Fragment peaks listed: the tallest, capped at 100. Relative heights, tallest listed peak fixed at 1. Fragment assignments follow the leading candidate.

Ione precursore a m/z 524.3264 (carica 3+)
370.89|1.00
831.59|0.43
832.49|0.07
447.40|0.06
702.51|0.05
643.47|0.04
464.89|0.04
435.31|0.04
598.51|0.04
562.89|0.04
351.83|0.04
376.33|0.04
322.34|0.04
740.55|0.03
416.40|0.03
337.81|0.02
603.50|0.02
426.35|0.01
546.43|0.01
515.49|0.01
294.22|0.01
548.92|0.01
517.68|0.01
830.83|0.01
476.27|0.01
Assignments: {"y1": 376.33, "y2": 447.40, "y3": 546.43, "y4": 643.47, "y4²⁺": 322.34, "y5": 740.55, "y5²⁺": 370.89, "y6²⁺": 435.31, "b4": 702.51, "b4²⁺": 351.83, "b5": 831.59, "b5²⁺": 416.40, "b6²⁺": 464.89, "b8²⁺": 562.89, "b9²⁺": 598.51, "b5 isotope": 832.49}
Best match: [+229.1629]-IM[+15.9949]LVEPPVAK[+229.1629] - almost certain
Calculated mass: 1569.9570 Da | Precursor mass error: +0.2 ppm | Share of listed intensity explained: 95% | Bonds covered: 6 of 9 | Taxon: Homo sapiens | Observed mass: 1569.957 Da | Residues whose order the peaks leave open: I1-V4

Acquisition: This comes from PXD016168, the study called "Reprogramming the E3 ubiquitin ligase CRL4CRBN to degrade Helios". Sample origin: Homo sapiens. Conditions of this sample: run type: fraction series; strain: Jurkat; material: cells; health: T-cell acute lymphoblastic leukemia cell line; time: 4 hours; tmt channels: vehicle (DMSO) x3, ALV1 1 µM, ALV2 1 µM; fraction: 24. The digest was prepared with trypsin. Note that the data were acquired on Orbitrap Fusion Lumos with CID fragmentation. Expect fragment mass errors of up to 0.5 m/z.